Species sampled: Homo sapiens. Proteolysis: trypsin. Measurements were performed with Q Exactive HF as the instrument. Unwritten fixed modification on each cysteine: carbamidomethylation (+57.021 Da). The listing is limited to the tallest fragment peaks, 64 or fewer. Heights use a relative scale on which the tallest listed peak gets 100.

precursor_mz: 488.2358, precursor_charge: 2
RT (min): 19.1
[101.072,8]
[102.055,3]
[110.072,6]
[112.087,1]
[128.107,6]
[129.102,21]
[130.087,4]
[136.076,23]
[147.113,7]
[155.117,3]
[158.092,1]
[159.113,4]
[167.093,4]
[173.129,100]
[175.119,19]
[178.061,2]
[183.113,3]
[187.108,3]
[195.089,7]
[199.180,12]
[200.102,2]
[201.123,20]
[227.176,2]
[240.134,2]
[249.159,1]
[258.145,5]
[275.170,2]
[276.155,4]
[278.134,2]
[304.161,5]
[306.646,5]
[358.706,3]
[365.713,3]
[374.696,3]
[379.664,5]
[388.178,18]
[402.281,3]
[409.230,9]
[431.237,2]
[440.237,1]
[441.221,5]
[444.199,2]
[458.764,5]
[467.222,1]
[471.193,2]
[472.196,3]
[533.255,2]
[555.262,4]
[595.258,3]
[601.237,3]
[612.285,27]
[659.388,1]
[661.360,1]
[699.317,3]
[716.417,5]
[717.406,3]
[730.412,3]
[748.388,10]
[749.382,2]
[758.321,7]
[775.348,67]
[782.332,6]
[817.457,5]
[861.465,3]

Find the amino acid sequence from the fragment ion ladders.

For precursor m/z 488.2358 and charge 2+: neutral mass 974.457 Da.

y ions in order from the C-terminus, measured from water plus a proton (19.018):
y1 175.119: +156.101 = R
y2 304.161: +129.042 = E
y3 441.221: +137.060 = H
y4 555.262: +114.041 = N
y5 612.285: +57.023 = G
y6 775.348: +163.063 = Y
Subtract the last y ion from the whole peptide (MH+): 200.12 = a gap, perhaps L/I + S, or T + V

That gives {200.12}YGNHER; these steps do not settle the rest.

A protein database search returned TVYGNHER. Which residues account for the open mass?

TV weighs 200.116, for the gap of 200.12.
Peptide mass: 974.457 Da (calculated).

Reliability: 99%
Annotation:
- E immonium, 102.055
- H immonium, 110.072
- R-NH3 immonium, 112.087
- Y immonium, 136.076
- y1-NH3+, 158.092
- a2+, 173.129
- y1+, 175.119
- b2-H2O+, 183.113
- b2+, 201.123
- y4++, 278.134
- y2+, 304.161
- y5++, 306.646
- y6-NH3++, 379.664
- y6++, 388.178
- y3+, 441.221
- int. YGNH, 472.196
- y4+, 555.262
- y5-NH3+, 595.258
- y5+, 612.285
- y6-NH3+, 758.321
- y6+, 775.348